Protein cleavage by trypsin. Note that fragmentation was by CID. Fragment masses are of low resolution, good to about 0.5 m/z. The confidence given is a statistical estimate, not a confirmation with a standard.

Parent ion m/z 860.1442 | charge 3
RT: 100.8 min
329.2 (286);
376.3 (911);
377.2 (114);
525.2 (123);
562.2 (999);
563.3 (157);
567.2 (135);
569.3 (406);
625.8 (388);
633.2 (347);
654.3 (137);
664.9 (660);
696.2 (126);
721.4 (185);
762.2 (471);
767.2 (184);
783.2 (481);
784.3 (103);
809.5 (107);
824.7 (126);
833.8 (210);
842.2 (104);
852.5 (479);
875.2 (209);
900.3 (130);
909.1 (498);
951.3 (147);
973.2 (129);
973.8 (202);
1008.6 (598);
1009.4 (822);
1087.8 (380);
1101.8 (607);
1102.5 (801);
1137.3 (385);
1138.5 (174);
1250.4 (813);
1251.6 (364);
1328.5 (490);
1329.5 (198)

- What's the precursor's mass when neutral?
  2577.411 Da, from (m/z − 1.00728) × 3.

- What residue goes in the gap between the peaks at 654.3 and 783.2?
  The gap amounts to 128.9; the matching residue is glutamate (E) at residue mass 129.0.

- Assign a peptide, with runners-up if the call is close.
  (+229.16)-VPVEEPAGELPLNEIEAWK(+229.16), confident

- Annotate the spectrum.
  y1 (376.3), y2 (562.2), y3 (633.2), y4 (762.2), y5 (875.2), y9 (1328.5), y9^2 (664.9), y10^2 (721.4), b1 (329.2), b3 (525.2), b4 (654.3), b5 (783.2), b7 (951.3), b9 (1137.3), b9^2 (569.3), b10 (1250.4), b10^2 (625.8), b14^2 (852.5), b15^2 (909.1), b16^2 (973.8), b17^2 (1009.4), b18^2 (1102.5), b15-H2O^2 or b15-NH3^2 (900.3), y1 isotope (377.2), y2 isotope (563.3), b5 isotope (784.3), b9 isotope (1138.5), b10 isotope (1251.6), y9 isotope (1329.5)